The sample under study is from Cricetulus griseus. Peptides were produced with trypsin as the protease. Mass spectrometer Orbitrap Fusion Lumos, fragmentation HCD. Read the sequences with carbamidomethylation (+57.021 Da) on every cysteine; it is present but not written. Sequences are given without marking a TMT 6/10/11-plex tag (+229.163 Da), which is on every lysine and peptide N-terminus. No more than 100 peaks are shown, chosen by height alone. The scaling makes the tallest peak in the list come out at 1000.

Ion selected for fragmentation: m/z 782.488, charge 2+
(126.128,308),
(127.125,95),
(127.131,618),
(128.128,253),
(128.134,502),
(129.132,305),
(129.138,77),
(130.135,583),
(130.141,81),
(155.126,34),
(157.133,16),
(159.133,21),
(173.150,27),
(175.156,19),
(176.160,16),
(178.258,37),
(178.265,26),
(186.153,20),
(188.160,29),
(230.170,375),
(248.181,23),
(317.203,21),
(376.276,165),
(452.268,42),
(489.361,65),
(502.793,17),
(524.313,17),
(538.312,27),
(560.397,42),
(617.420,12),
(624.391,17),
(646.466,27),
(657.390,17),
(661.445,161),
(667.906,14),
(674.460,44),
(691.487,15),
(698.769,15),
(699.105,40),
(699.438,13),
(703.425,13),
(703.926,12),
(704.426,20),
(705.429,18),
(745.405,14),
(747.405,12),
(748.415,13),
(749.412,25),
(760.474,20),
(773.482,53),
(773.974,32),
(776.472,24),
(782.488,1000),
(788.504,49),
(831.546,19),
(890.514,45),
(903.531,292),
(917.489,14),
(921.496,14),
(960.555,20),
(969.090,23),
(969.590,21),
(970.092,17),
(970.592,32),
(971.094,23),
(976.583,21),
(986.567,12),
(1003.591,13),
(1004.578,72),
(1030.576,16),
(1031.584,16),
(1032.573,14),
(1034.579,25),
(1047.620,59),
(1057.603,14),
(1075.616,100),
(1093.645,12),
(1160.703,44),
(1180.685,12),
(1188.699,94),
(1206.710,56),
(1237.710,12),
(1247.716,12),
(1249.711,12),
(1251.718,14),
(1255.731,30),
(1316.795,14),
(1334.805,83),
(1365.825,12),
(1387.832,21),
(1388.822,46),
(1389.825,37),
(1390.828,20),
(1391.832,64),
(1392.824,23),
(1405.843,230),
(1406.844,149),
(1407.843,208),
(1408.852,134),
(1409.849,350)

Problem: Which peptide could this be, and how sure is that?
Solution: SKNDTALK, very strong

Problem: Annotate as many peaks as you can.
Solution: precursor^2 (782.488) | reporter ion (127.131) | reporter ion (130.135) | reporter ion (128.134) | tag ion (230.170) | reporter ion (126.128) | reporter ion (129.132) | b4 (903.531) | reporter ion (128.128) | y1 (376.276) | y4 (661.445) | b6 (1075.616) | reporter ion (127.125) | b7 (1188.699) | reporter ion (130.141) | reporter ion (129.138) | b5 (1004.578) | y2 (489.361) | a6 (1047.620) | precursor-H2O^2 (773.482) | b3 (788.504) | y6 (890.514) | a7 (1160.703) | b2 (674.460) | y3 (560.397) | b4^2 (452.268) | precursor-NH3^2 (773.974) | b6^2 (538.312) | a2 (646.466) | y5 (776.472) | a5 (976.583) | b1 (317.203) | b5^2 (502.793) | y7^2 (624.391) | b6-H2O (1057.603) | b5-H2O (986.567)

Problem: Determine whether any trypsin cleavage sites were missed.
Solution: Total missed: 1 (after K2).

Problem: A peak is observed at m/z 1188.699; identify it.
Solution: m/z 1188.699 is assigned as b7, that is, the first 7 residues (SKNDTAL), charge 1+.

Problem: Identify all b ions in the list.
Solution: b1, b2, b3, b4, b5, b6 and b7.

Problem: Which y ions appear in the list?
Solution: y1, y2, y3, y4, y5, y6 and y7.